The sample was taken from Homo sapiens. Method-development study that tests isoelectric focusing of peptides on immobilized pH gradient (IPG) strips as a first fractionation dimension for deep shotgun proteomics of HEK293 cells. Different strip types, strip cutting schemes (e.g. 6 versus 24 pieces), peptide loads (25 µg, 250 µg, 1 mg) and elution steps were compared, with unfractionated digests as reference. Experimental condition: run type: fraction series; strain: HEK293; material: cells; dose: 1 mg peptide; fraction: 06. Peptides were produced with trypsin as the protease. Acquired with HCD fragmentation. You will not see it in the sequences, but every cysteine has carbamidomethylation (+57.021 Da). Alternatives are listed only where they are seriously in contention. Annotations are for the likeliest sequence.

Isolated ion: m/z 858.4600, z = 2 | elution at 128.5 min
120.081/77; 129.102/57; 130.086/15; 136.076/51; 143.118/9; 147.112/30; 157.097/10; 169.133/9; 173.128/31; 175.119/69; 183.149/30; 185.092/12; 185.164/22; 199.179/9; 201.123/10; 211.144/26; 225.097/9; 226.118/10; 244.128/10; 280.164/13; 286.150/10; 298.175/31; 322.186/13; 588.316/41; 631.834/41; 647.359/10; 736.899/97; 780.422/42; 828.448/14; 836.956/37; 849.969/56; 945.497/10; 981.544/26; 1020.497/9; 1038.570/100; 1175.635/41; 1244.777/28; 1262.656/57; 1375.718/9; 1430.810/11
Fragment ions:
120.081 Imm-F
129.102 a1
157.097 b1
173.128 internal-IS-CO
175.119 y1
183.149 internal-PI-CO
185.092 internal-SP
201.123 internal-IS
211.144 internal-PI
225.097 internal-SH
226.118 b2-H2O
244.128 b2
280.164 internal-SPI-H2O
298.175 internal-SPI
322.186 y2
588.316 y10++
631.834 y11++
736.899 y13++
780.422 y14++
981.544 y8
1038.570 y9
1175.635 y10
1262.656 y11
Top hit: (+43.01)-LSPISHGNTIALFFR
Probability correct: 99%
Precursor error: -5.8 ppm; Source protein: Ribosome quality control complex subunit TCF25 (TCF25, Q9BQ70); Position in protein: 601-615; Protein's organism: Homo sapiens; Observed mass: 1714.905 Da